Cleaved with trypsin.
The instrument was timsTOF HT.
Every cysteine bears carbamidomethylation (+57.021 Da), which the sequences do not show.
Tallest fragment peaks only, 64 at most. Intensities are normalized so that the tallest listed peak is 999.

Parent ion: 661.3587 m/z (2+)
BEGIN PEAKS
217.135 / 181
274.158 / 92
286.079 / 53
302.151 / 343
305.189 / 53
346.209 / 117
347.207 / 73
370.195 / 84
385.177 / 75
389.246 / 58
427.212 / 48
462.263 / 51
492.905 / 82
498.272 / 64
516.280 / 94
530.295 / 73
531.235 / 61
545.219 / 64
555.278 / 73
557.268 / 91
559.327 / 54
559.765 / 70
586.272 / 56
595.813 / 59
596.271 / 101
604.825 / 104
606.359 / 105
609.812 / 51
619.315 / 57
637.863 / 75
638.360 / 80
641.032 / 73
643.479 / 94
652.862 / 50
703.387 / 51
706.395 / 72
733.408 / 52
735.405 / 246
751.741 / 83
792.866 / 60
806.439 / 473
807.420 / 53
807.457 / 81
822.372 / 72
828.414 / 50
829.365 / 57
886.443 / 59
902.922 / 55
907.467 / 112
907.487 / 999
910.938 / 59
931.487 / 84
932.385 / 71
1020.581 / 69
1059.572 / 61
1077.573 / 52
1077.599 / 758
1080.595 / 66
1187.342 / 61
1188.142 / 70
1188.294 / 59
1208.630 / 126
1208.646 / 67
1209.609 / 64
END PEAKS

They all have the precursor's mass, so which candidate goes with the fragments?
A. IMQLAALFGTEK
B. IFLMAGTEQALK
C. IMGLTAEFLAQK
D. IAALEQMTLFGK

C, which is IMGLTAEFLAQK. b and y ions with a match: 3 for A, 2 for B, 11 for C and 2 for D.

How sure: very strong, 99%
Annotation: {"217.14": "a2", "274.16": "a3", "302.15": "b3", "346.21": "y3", "498.27": "b5-18", "516.28": "b5", "530.30": "y10-18(2+)", "595.81": "y11-18(2+)", "604.83": "y11(2+)", "606.36": "y5", "652.86": "precursor-17(2+)", "735.41": "y6", "806.44": "y7", "907.49": "y8", "1020.58": "y9", "1059.57": "y10-18", "1077.60": "y10", "1208.63": "y11"}